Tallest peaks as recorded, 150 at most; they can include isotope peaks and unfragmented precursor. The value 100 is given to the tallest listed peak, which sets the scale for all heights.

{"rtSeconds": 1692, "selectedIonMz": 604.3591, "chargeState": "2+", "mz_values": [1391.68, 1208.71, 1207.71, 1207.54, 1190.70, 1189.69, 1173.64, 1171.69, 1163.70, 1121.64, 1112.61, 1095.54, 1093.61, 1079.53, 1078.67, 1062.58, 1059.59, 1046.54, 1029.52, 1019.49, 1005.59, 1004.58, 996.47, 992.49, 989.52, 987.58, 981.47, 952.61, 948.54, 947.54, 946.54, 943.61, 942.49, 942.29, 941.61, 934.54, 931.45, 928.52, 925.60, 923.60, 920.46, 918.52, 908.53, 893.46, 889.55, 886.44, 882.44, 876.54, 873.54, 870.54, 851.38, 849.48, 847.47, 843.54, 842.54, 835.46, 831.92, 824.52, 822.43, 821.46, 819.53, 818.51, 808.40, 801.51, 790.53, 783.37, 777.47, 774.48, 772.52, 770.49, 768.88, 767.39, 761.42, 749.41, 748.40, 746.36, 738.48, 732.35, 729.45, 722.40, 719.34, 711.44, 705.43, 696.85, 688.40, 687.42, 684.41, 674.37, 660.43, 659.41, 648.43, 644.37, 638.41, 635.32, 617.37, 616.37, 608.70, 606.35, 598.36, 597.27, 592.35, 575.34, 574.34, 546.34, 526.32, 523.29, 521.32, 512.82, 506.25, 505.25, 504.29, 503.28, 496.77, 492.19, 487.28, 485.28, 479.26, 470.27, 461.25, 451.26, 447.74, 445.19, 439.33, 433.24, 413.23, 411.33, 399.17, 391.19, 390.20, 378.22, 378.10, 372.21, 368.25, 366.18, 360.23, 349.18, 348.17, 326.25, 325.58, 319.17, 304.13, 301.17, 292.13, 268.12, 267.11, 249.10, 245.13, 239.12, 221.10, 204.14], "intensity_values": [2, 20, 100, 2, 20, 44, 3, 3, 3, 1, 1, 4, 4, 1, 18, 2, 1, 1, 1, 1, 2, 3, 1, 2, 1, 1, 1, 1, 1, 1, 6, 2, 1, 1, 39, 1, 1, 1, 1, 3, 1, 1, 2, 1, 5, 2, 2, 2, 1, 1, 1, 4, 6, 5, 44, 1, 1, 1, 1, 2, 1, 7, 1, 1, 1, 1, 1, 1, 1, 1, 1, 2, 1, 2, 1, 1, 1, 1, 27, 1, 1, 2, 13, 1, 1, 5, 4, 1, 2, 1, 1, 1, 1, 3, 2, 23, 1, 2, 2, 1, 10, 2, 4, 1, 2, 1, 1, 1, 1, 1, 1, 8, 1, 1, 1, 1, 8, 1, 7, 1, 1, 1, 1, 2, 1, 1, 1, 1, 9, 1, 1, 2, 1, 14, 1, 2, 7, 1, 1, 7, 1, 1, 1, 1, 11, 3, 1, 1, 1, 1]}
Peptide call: EHVLLLLAN[+0.9840]GK 98%
Formula: C55H94N14O16 | Monoisotopic mass: 1206.6972 Da | Precursor mass error: +5.3 ppm | Cleavages seen: 9 of 10 | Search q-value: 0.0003
Peaks accounted for:
204.14  y2+
239.12  a2+
249.10  b2-H2O+
319.17  y3+
326.25  VLL internal
348.17  b3-H2O+
366.18  b3+
390.20  y4+
461.25  b4-H2O+
479.26  b4+
503.28  y5+
504.29  y5+ isotope
574.34  b5-H2O+
575.34  b5-H2O+ isotope
592.35  b5+
616.37  y6+
617.37  y6+ isotope
687.42  b6-H2O+
705.43  b6+
729.45  y7+
818.51  b7+
842.54  y8+
843.54  y8+ isotope
889.55  b8+
941.61  y9+
1004.58  b9+
1005.59  b9+ isotope
1078.67  y10+
1207.71  precursor+
1208.71  precursor+ isotope

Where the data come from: Taxon: Phytophthora nicotianae. Recorded for this sample: material: zoospore flagella membrane fraction; time: zoospore stage; medium: V8 liquid medium, then 2% water agar for 7 days, zoospores released in water; extract: membrane-enriched (Mem-PER), SDS-PAGE gel band in-gel tryptic digest. Cleaved with trypsin. Acquired on timsTOF Pro.